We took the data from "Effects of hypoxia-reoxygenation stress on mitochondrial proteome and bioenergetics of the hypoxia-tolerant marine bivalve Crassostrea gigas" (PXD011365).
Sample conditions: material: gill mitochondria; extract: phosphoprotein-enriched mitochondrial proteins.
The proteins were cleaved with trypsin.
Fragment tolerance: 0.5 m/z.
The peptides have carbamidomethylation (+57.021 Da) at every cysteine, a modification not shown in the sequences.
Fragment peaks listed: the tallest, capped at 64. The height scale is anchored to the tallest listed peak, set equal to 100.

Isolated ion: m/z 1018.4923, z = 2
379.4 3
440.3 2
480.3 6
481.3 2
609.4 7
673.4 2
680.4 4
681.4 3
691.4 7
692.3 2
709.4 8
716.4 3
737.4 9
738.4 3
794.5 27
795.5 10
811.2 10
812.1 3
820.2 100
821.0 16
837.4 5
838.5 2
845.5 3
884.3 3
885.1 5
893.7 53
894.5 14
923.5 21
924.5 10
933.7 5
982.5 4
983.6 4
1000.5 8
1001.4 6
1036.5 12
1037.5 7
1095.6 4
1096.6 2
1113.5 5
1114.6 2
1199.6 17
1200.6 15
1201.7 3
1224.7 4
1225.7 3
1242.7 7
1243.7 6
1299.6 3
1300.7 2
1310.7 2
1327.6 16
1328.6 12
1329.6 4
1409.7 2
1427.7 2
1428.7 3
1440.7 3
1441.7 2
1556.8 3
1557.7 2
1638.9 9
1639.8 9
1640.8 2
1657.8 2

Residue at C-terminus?
Arginine, symbol R.

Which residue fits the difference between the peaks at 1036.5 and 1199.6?
The two peaks differ by 163.1; this matches tyrosine (Y), residue mass 163.1.

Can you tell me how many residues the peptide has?
18 amino acid residues.

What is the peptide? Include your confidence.
1. SYFPTLQYLEGGAETGFR [0.99]

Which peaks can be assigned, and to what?
* 820.2 = y15^2
* 893.7 = y16^2
* 794.5 = y8
* 923.5 = y9
* 1199.6 = y11
* 1327.6 = y12
* 1200.6 = y11+i
* 1328.6 = y12+i
* 1036.5 = y10
* 924.5 = y9+i
* 811.2 = y15-H2O^2
* 795.5 = y8+i
* 737.4 = y7
* 1638.9 = y15
* 1000.5 = b8
* 709.4 = b6
* 1242.7 = b10
* 609.4 = y5
* 1037.5 = y10+i
* 691.4 = b6-H2O
* 1243.7 = b10+i
* 1001.4 = b8+i
* 480.3 = y4
* 837.4 = b7
* 1113.5 = b9
* 983.6 = b8-NH3
* 982.5 = b8-H2O
* 680.4 = y6
* 1095.6 = b9-H2O
* 1224.7 = b10-H2O
* 1556.8 = b14
* 1440.7 = y13
* 1299.6 = b11
* 738.4 = y7+i
* 379.4 = y3
* 1657.8 = b15
* 1557.7 = b14+i
* 481.3 = y4+i
* 838.5 = b7+i
* 1300.7 = b11+i
* 1310.7 = y12-NH3
* 1441.7 = y13+i
* 1409.7 = b13-H2O
* 1427.7 = b13
* 1114.6 = b9+i

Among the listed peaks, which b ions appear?
b6, b7, b8, b9, b10, b11, b13, b14 and b15.

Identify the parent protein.
Actin-modulator (A0A8W8LQ59), residues 140 to 157 (shared; other genes: 1).